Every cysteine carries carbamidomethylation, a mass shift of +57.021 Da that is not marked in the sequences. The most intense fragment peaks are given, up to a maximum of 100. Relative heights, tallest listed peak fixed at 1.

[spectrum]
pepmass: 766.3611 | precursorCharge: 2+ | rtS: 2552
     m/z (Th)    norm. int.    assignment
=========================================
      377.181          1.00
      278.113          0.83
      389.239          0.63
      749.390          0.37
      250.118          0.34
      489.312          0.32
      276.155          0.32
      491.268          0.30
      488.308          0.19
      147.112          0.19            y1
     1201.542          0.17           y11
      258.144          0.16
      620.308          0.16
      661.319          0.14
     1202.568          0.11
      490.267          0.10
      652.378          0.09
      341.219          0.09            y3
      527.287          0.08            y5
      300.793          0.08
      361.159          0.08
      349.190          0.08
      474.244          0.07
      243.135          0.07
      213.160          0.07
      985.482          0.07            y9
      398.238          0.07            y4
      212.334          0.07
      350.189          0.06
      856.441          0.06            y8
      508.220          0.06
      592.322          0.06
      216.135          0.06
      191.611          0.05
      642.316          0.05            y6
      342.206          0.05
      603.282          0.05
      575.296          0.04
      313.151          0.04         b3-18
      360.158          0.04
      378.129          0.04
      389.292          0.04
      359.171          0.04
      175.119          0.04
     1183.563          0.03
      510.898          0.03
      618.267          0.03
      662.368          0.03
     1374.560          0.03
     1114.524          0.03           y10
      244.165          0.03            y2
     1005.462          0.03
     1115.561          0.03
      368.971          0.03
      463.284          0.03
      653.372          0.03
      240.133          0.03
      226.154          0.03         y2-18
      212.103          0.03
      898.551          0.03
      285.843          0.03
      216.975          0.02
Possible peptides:
* DSKSEETLDEGPPK (confidence 90%)
PTMs: none; Calculated monoisotopic mass: 1530.7049 Da; Mass error: +1.8 ppm; Backbone bonds with an ion: 10 of 13; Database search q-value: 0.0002; Source protein: peptidylprolyl isomerase (Fkbp3, A0A8I6AGJ8); Organism: Rattus norvegicus; Precursor neutral mass: 1530.708 Da; Order not fixed by the main ion series: D1-K3, T7-L8

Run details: The biological source of the sample is Rattus norvegicus. Conditions of this sample: strain: Sprague-Dawley; material: liver; treatment: none (standard diet alone); dose: 0 mg/kg body weight; medium: standard diet; time: 12 weeks. The digest was prepared with trypsin. MS/MS on Q Exactive, fragmentation by HCD.